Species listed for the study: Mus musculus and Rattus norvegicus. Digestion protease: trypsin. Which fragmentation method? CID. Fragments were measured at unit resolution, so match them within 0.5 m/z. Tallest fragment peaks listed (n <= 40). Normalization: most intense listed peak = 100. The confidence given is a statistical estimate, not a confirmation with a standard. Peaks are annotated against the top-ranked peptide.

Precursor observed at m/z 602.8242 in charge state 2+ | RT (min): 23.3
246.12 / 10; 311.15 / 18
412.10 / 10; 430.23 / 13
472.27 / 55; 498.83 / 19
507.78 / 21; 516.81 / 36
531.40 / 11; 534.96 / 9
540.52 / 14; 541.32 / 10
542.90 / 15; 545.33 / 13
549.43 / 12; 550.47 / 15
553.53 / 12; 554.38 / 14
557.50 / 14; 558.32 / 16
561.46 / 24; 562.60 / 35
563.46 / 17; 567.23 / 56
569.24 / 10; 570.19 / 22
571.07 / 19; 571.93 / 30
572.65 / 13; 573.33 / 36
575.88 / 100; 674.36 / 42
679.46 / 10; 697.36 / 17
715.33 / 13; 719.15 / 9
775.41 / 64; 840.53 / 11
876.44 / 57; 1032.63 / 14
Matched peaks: y2 (246.12); b3-H2O (311.15); b4 (430.23); y4 (472.27); y9 2+ (516.81); b5 (531.40); y10 2+ (567.23); y5 (573.33); y6 (674.36); b7-H2O (715.33); y7 (775.41); y8 (876.44); y9 (1032.63)
Top candidate: ATK(fo)TTTTPEVK
Conf.: highly likely, 90%
Other contenders: none in contention
Molecular formula: C51H89N13O20
Mass error: -0.7 ppm
Protein match: Microtubule-associated protein 1B (Map1b, P14873)
Species: Mus musculus
Measured neutral mass: 1203.634 Da
Order not fixed by the main ion series: P8-E9, V10-K11